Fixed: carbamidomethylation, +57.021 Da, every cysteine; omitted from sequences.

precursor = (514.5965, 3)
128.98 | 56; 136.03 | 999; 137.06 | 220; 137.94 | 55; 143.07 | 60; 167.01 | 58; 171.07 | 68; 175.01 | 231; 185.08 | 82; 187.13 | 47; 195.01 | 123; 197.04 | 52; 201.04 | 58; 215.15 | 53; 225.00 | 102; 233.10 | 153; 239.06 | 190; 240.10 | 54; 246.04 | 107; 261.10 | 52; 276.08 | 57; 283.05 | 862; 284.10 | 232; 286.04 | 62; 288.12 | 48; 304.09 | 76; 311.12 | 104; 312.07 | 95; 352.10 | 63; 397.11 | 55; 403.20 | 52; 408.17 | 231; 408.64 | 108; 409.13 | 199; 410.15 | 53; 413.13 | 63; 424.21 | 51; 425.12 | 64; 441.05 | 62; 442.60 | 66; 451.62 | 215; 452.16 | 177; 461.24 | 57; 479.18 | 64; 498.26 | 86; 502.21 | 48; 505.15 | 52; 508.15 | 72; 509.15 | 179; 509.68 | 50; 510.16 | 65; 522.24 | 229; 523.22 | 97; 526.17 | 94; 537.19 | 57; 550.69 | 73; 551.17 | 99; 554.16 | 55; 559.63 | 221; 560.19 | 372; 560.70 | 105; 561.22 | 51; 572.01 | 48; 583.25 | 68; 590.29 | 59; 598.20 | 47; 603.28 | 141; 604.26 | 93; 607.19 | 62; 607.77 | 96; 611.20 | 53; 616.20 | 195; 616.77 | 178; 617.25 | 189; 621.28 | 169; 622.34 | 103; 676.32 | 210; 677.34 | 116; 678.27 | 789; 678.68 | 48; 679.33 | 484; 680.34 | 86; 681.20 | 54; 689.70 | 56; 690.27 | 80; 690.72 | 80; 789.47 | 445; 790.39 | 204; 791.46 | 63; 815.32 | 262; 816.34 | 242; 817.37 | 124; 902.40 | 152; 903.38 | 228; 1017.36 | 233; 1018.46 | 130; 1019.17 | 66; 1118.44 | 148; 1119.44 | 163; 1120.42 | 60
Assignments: imm Y = 136.03, a2+ = 283.05, y6+ = 678.27, y10++ = 560.19, y7+ = 815.32, y9+ = 1017.36, y1+ = 175.01, y7++ = 408.17, y4+ = 522.24, y8++ = 451.62, y3+ = 409.13, y11++ = 616.20, y9++ = 509.15, y5+ = 621.28, y8+ = 902.40, y10+ = 1118.44, y5-H2O+ = 603.28, y9+ iso1 = 1018.46, y2+ = 246.04, b2+ or y5++ = 311.12, y4+ iso1 = 523.22, y12++ = 690.27, b8++ = 461.24, y3+ iso1 = 410.15, y4-NH3+ = 505.15, b3+ = 424.21
Candidate: YFLTDSHGVLYAR - near certain
Modified residues: none | Calculated monoisotopic mass: 1540.7674 Da | Explained intensity: 45% | Backbone bonds with an ion: 12 of 12 | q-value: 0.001 | Protein's organism: Trichodesmium erythraeum | Residues the ladder does not order: none

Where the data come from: The sample material stems from Trichodesmium erythraeum IMS101. The sample: strain: IMS101. Digestion protease: trypsin. The mass spectrometer used for acquisition was Orbitrap Fusion. Fragments were measured at unit resolution, so match them within 0.5 m/z.